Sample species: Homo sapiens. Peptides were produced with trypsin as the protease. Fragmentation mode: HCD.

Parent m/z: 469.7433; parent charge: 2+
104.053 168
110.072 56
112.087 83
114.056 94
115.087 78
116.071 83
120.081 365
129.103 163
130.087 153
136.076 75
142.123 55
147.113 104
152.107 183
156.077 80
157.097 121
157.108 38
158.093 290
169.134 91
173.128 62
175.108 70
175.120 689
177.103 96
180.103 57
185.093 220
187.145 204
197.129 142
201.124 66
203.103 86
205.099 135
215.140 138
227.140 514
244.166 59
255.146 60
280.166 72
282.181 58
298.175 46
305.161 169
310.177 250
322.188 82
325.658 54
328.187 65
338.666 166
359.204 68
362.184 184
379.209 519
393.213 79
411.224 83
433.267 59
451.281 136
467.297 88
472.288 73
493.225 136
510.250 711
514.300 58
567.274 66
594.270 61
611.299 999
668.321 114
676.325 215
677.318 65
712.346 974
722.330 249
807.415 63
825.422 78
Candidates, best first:
1) [Acetyl]-ALTTMGFR, secure
Calculated mass: 937.4691 Da
Error: +3.1 ppm
Intensity explained: 70%
Backbone bonds with an ion: 7 of 7
Protein match: Sorcin (SRI, P30626)
Position in protein: 128-135
Organism: Homo sapiens
Stretches of unproven order: none
Peak assignments: 611.30 -> y5; 712.35 -> y6; 510.25 -> y4; 175.12 -> y1; 379.21 -> y3; 227.14 -> b2; 120.08 -> Imm-F; 158.09 -> y1-17; 310.18 -> b3-18; 185.09 -> internal-TT-18; 187.15 -> internal-LT-28; 362.18 -> y3-17; 305.16 -> y2-17; 104.05 -> Imm-M; 197.13 -> internal-LT-18; 215.14 -> internal-LT; 493.23 -> y4-17; 205.10 -> internal-GF; 177.10 -> internal-GF-28; 114.06 -> b1; 203.10 -> internal-TT; 411.22 -> b4-18; 112.09 -> Imm-R-17; 322.19 -> y2; 175.11 -> internal-TT-28; 328.19 -> b3; 807.42 -> y7-18; 594.27 -> y5-17; 157.11 -> y1-18